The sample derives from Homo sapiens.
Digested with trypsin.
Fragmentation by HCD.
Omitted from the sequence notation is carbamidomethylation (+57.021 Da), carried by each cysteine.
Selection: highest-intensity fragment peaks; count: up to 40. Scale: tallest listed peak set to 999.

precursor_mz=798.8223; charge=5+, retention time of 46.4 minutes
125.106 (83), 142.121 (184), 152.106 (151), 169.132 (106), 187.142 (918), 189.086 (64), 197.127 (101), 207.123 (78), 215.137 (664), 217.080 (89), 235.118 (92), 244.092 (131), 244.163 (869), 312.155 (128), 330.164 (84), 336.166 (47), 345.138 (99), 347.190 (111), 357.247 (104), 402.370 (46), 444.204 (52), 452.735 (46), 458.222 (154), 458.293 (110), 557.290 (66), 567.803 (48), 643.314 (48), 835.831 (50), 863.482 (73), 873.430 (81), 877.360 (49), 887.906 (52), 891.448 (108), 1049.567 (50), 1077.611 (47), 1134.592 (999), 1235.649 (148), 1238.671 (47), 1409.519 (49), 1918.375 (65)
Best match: LTDQVM[Oxidation]QNPRVLAALQERLDNVPHTPSSYIETLPK (90%)
Formula: C174H285N49O56S | Theoretical neutral mass: 3989.0681 Da | Bond coverage: 10 of 34 | Protein: Nucleosome assembly protein 1-like 4 (NAP1L4, Q99733) | Residues: 27-61 | Neutral mass: 3989.075 Da
Assigned peaks: 187.142 is a2, 189.086 is TD-CO internal, 197.127 is b2-H2O, 207.123 is PH-CO internal, 215.137 is b2, 217.080 is TD internal, 235.118 is PH internal, 244.092 is DQ internal, 244.163 is y2, 312.155 is b3-H2O, 330.164 is b3, 336.166 is PHT internal, 345.138 is TDQ internal, 357.247 is y3, 444.204 is TDQV internal, 458.222 is b4, 458.293 is y4, 557.290 is b5, 567.803 is y10^2, 863.482 is y7, 1134.592 is y10, 1235.649 is y11